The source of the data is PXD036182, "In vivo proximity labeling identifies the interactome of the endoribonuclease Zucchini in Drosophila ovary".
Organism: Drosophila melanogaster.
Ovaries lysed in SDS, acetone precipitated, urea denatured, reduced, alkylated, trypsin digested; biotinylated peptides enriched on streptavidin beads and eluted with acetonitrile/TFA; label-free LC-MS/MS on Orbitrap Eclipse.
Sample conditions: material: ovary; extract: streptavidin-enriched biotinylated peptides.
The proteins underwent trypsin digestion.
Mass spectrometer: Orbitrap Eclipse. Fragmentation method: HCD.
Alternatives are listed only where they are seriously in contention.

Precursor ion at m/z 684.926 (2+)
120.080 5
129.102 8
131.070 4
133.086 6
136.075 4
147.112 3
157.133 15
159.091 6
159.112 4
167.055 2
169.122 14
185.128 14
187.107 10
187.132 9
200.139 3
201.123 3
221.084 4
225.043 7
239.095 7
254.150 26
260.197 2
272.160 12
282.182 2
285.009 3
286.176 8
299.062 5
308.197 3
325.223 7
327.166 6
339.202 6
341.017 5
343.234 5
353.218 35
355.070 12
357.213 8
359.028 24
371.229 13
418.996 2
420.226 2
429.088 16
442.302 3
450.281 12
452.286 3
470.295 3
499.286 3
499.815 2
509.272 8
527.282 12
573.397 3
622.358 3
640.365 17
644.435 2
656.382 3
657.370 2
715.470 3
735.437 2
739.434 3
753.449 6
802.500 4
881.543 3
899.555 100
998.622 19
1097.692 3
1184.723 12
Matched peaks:
899.56 → y9
353.22 → b4-H2O
254.15 → b3-H2O
998.62 → y10
157.13 → a2
185.13 → b2
371.23 → b4
272.16 → b3
1184.72 → y12
450.28 → y9 2+
527.28 → internal PSAASL
187.11 → internal SV
286.18 → internal SVV
129.10 → y1-H2O
327.17 → internal PSAA
343.23 → a4
159.11 → internal SV-CO
802.50 → y8
1097.69 → y11
442.30 → a5
881.54 → y9-H2O
715.47 → y7
573.40 → y5
452.29 → b5-H2O
147.11 → y1
470.30 → b5
201.12 → internal IS
499.82 → y10 2+
260.20 → y2
644.44 → y6
Top hit: AISVVPSAASLIIK, probability 99%
Formula: C63H113N15O18; Monoisotopic mass: 1367.8388 Da; Bond coverage: 10 of 13; Specificity: one end was not made by the enzyme